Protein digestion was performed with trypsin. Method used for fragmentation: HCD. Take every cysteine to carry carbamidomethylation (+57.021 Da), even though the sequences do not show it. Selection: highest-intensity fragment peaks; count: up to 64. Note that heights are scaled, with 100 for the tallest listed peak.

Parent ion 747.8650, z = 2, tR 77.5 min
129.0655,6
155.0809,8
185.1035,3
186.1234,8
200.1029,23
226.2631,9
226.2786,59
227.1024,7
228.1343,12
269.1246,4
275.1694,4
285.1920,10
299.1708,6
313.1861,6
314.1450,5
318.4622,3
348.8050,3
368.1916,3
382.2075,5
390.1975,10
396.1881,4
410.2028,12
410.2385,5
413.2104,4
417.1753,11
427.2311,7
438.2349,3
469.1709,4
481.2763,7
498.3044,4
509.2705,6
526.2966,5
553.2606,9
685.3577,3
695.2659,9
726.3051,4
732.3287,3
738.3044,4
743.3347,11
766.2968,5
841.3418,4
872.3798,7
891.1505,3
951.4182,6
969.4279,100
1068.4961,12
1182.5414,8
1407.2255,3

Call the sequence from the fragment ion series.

The 2+ precursor at m/z 747.8650 corresponds to a neutral mass of 1493.715 Da.

Stepping through the y ions from the C-terminus, beginning from water plus a proton (19.018):
y? 275.1694: +256.1516 = a gap (could be K + Q, in either order)
y? 390.1975: +115.0281 = D
y? 553.2606: +163.0631 = Y
y? 743.3347: +190.0741 = W(+3.99)
y? 872.3798: +129.0451 = E
y? 969.4279: +97.0481 = P
y? 1068.4961: +99.0682 = V
y? 1182.5414: +114.0453 = N
Going from the last y ion to the whole peptide (MH+): 312.18 = residues left unassigned

b fragments, read from the N-terminus, starting with one proton (1.007):
b? 129.0655: +128.0582 = a gap (could be Q, or A + G, in either order)
b? 200.1029: +71.0374 = A
b? 313.1861: +113.0832 = L/I
b? 427.2311: +114.0450 = N
b? 526.2966: +99.0655 = V

Partial sequence: [128.0582]ALNVPEW(kyn)YD[256.1516]. Any L could be I.

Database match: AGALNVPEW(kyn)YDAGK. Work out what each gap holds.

Gap 128.0582 -> AG (128.059)
Gap 256.1516 -> AGK (256.154)
Total: 1493.715 Da calculated, 1493.715 Da from the precursor.

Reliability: high
Fragment matches: 129.0655: b2, 186.1234: y2-H2O, 200.1029: b3, 227.1024: int PE, 228.1343: int LN, 275.1694: y3, 285.1920: a4, 299.1708: int ALN, 313.1861: b4, 390.1975: y4, 410.2028: b5-NH3, 417.1753: int PEW(kyn), 427.2311: b5, 469.1709: int W(kyn)YD, 498.3044: a6, 509.2705: b6-NH3, 526.2966: b6, 553.2606: y5, 695.2659: int PEW(kyn)YD, 726.3051: y6-NH3, 743.3347: y6, 872.3798: y7, 951.4182: y8-H2O, 969.4279: y8, 1068.4961: y9, 1182.5414: y10